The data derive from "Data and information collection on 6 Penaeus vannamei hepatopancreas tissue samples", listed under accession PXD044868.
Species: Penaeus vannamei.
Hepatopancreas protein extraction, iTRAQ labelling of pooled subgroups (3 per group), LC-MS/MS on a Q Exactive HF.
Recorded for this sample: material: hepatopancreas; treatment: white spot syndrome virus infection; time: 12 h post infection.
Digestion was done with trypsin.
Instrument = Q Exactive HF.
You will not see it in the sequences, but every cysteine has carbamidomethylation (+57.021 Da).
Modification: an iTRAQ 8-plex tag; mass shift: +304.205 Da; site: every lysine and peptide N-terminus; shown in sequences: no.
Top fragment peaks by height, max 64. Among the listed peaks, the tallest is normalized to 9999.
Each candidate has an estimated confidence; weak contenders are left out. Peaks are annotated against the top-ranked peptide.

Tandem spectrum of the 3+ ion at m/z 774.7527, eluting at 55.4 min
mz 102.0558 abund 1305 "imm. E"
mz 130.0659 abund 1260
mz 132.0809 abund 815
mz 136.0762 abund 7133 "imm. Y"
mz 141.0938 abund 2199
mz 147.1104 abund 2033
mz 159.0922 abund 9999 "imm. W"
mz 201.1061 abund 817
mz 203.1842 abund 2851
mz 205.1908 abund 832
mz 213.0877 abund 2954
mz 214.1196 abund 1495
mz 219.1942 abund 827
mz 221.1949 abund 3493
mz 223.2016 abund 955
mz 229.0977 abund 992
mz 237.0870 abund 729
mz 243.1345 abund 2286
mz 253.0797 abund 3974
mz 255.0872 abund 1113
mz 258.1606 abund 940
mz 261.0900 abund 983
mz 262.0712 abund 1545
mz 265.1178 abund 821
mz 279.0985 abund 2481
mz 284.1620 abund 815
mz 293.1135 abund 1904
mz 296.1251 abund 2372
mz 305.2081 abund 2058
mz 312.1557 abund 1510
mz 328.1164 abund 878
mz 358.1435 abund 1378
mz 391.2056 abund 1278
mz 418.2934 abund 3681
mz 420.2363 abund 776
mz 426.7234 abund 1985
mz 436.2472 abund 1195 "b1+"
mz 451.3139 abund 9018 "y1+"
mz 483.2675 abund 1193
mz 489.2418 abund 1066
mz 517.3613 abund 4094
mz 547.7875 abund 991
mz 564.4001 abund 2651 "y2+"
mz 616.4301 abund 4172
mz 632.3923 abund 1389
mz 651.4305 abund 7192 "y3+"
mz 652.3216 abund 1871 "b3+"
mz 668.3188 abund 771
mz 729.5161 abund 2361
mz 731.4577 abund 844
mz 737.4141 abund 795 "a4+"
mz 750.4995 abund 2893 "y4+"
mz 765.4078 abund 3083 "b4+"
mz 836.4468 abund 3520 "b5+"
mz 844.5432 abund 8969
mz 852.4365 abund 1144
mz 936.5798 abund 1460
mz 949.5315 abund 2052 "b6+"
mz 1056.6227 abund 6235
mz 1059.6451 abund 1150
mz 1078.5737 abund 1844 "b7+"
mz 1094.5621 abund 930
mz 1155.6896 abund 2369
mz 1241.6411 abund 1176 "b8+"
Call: MSELALEYEW(ox)VSIK, about even, 60%; or M(ox)SELALEYEWVSIK, about even, 40%
Protein match: Putative carboxypeptidase A1-like (C7M84_005109, A0A3R7QEK8)
Measured neutral mass: 2321.236 Da